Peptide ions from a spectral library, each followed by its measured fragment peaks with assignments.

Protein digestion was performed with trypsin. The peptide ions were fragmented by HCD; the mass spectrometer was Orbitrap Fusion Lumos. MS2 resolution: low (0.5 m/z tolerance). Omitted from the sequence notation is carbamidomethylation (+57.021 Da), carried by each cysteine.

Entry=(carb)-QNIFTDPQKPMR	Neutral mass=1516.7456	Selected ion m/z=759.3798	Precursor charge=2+
• 170.96 / 3
• 172.05 / 17 = b1
• 175.14 / 6 = y1
• 187.12 / 4
• 200.08 / 4
• 226.13 / 5
• 227.19 / 3
• 228.20 / 7
• 242.11 / 3
• 243.17 / 4
• 269.07 / 14 = b2-17
• 270.03 / 3
• 286.07 / 38 = b2
• 287.09 / 6
• 298.13 / 3
• 300.19 / 3
• 311.16 / 5
• 316.14 / 5
• 337.17 / 10
• 338.17 / 4
• 354.16 / 13
• 356.21 / 4
• 370.40 / 3
• 371.29 / 14 = a3
• 372.26 / 5
• 375.27 / 3
• 378.74 / 7 = y6^2+
• 382.14 / 11 = b3-17
• 386.21 / 3 = y3-17
• 399.21 / 18 = b3
• 400.24 / 4 = b3 isotope
• 401.26 / 3
• 403.23 / 20 = y3
• 404.20 / 3 = y3 isotope
• 429.26 / 14
• 438.93 / 3
• 486.44 / 3
• 499.44 / 3
• 500.30 / 3
• 514.35 / 6 = y4-17
• 528.23 / 4 = b4-18
• 530.31 / 3
• 531.37 / 8 = y4
• 538.20 / 2
• 542.38 / 8
• 544.85 / 3
• 546.30 / 5 = b4
• 560.60 / 18 = y9^2+
• 570.66 / 2
• 574.33 / 4
• 578.12 / 3
• 591.32 / 2
• 596.28 / 5
• 600.39 / 3
• 609.47 / 4
• 617.03 / 5
• 630.44 / 3 = b5-17
• 659.38 / 3 = y5
• 669.25 / 3
• 673.80 / 3
• 674.58 / 4
• 702.73 / 8
• 707.27 / 3
• 720.60 / 3
• 729.27 / 14
• 729.96 / 5
• 737.78 / 4
• 738.41 / 4 = y6-18
• 739.45 / 6 = y6-17
• 741.71 / 4
• 742.58 / 4
• 748.49 / 36
• 749.56 / 18
• 750.86 / 17
• 751.78 / 3
• 756.49 / 100 = y6
• 871.47 / 15 = y7
• 872.47 / 4 = y7 isotope
• 876.52 / 25
• 877.52 / 11
• 972.54 / 33 = y8
• 973.50 / 15 = y8 isotope
• 975.63 / 21
• 976.61 / 12
• 977.60 / 7
• 1013.48 / 3
• 1015.53 / 3
• 1088.64 / 4
• 1089.71 / 5
• 1101.61 / 5 = y9-18
• 1102.57 / 6 = y9-17
• 1119.54 / 71 = y9
• 1120.57 / 40 = y9 isotope
• 1129.65 / 4
• 1149.54 / 5
• 1232.61 / 8 = y10
• 1233.80 / 4 = y10 isotope
• 1259.53 / 5
• 1346.79 / 15 = y11
• 1347.76 / 6 = y11 isotope
//
P(correct): 90%

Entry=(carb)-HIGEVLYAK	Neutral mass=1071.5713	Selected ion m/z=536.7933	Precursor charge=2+
• 153.07 / 26 = a1
• 157.06 / 4
• 171.13 / 4
• 173.10 / 8
• 175.08 / 6
• 181.05 / 41 = b1
• 185.22 / 5
• 200.16 / 7 = y2-18
• 201.11 / 7 = y2-17
• 213.16 / 4
• 218.17 / 23 = y2
• 221.08 / 4
• 223.14 / 26
• 242.11 / 8
• 244.20 / 4
• 249.11 / 11
• 251.18 / 22
• 260.12 / 4
• 272.12 / 4
• 277.11 / 8
• 281.09 / 5
• 286.19 / 9
• 294.15 / 15 = b2
• 295.15 / 5
• 299.15 / 8
• 300.21 / 6
• 327.25 / 4
• 334.17 / 10 = b3-17
• 338.30 / 6
• 360.89 / 4
• 362.90 / 5
• 371.32 / 5
• 381.24 / 25 = y3
• 382.23 / 7 = y3 isotope
• 398.24 / 4
• 399.19 / 8
• 405.05 / 5
• 408.15 / 6
• 415.04 / 5
• 415.99 / 3
• 418.15 / 4
• 424.26 / 5
• 425.20 / 4
• 430.27 / 4
• 435.22 / 4
• 437.29 / 7
• 463.30 / 21
• 480.27 / 7 = b4
• 485.31 / 4
• 491.29 / 4
• 494.35 / 15 = y4
• 497.11 / 5
• 498.13 / 4
• 501.21 / 3
• 506.44 / 4
• 509.38 / 4
• 514.70 / 6
• 515.57 / 100
• 516.49 / 5
• 518.27 / 8
• 519.40 / 16
• 520.33 / 4
• 528.54 / 72
• 529.24 / 4
• 534.29 / 11
• 559.39 / 5
• 562.24 / 29
• 563.23 / 8
• 579.31 / 10 = b5
• 580.30 / 4 = b5 isotope
• 593.43 / 12 = y5
• 594.28 / 7
• 616.43 / 4
• 630.46 / 5
• 633.40 / 5
• 638.50 / 4
• 649.44 / 13
• 674.50 / 5
• 675.40 / 19
• 676.35 / 7
• 692.39 / 9 = b6
• 693.37 / 8
• 722.44 / 10 = y6
• 723.52 / 4 = y6 isotope
• 731.48 / 4
• 773.48 / 4
• 775.42 / 4
• 779.47 / 88 = y7
• 780.46 / 31 = y7 isotope
• 802.49 / 4
• 812.51 / 10
• 813.49 / 7
• 838.45 / 5
• 839.43 / 4
• 855.51 / 4 = b7
• 873.50 / 11
• 883.50 / 7
• 888.48 / 4
• 892.57 / 40 = y8
• 893.59 / 26 = y8 isotope
//
P(correct): 85%